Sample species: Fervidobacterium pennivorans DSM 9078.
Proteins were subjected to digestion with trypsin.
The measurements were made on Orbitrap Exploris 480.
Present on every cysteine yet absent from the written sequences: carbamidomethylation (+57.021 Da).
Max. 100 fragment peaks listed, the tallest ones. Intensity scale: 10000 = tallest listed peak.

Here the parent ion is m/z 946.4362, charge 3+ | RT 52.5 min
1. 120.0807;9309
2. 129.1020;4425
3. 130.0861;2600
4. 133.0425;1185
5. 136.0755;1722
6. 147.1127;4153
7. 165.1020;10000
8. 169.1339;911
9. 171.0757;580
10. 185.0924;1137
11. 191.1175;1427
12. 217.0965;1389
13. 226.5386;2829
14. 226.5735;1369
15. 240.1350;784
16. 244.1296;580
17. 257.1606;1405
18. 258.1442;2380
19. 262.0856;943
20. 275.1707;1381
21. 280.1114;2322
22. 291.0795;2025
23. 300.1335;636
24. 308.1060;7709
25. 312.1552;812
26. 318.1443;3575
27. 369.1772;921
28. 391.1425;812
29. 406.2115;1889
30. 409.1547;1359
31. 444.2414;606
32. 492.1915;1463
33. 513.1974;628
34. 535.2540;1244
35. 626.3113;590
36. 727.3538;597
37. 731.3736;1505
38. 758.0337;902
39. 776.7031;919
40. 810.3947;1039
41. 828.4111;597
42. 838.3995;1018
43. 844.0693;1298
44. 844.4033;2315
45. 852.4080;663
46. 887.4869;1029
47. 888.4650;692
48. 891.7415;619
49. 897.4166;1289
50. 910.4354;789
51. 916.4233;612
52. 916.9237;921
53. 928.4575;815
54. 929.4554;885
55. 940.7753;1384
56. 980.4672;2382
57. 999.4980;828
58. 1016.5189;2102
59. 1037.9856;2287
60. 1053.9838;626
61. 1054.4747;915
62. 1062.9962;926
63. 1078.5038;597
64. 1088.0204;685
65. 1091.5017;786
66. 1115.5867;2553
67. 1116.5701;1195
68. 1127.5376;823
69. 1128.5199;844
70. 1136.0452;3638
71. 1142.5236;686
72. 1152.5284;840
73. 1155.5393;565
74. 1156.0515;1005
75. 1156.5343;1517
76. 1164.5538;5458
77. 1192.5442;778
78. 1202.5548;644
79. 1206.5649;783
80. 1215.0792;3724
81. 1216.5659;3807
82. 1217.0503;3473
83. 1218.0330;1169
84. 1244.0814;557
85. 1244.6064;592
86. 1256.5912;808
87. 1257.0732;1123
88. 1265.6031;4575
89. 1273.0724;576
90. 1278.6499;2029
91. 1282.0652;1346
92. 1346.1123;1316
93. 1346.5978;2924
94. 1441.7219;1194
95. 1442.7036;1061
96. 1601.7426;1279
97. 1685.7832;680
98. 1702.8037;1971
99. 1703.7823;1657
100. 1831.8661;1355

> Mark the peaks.
y1 +K at 147.1127, y2 +Q at 275.1707, y3 +M at 406.2115, y4 +E at 535.2540, y6 +PV at 731.3736, y7 +R at 887.4869, y7 2+ at 444.2414, y8 +E at 1016.5189, y9 +V at 1115.5867, y10 +Y at 1278.6499, y11 +Y at 1441.7219, y12 +C at 1601.7426, y13 +T at 1702.8037, y14 2+ +E at 916.4233, y15 2+ +K at 980.4672, y16 2+ +D at 1037.9856, y18 2+ +PV at 1136.0452, y19 2+ +G at 1164.5538, y20 2+ +T at 1215.0792, y21 2+ +T at 1265.6031, y21 3+ at 844.0693, y22 3+ +C at 897.4166, b2 +FC at 308.1060, b3 +T at 409.1547, b21 2+ at 1282.0652, b22 2+ +Q at 1346.1123, y1-H2O at 129.1020, y1-NH3 at 130.0861, y2-H2O at 257.1606, y2-NH3 at 258.1442, y8-NH3 at 999.4980, y13-NH3 at 1685.7832, y17-H2O 2+ at 1078.5038, y18-NH3 2+ at 1127.5376, y19-H2O 2+ at 1155.5393, y19-NH3 2+ at 1156.0515, y20-NH3 2+ at 1206.5649, y21-H2O 2+ at 1256.5912, y21-NH3 2+ at 1257.0732, b3-H2O at 391.1425, b4-H2O at 492.1915, b21-H2O 2+ at 1273.0724, a2 at 280.1114, internal-DK at 244.1296, internal-CT at 262.0856, internal-PVD at 312.1552, internal-GPVD at 369.1772, imm. F at 120.0807, imm. C(cam) at 133.0425, imm. Y at 136.0755, y21 3+ isotope at 844.4033, y14 2+ isotope at 916.9237

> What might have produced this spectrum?
FCTTGPVDKETCYYVERPVEMQK (99%)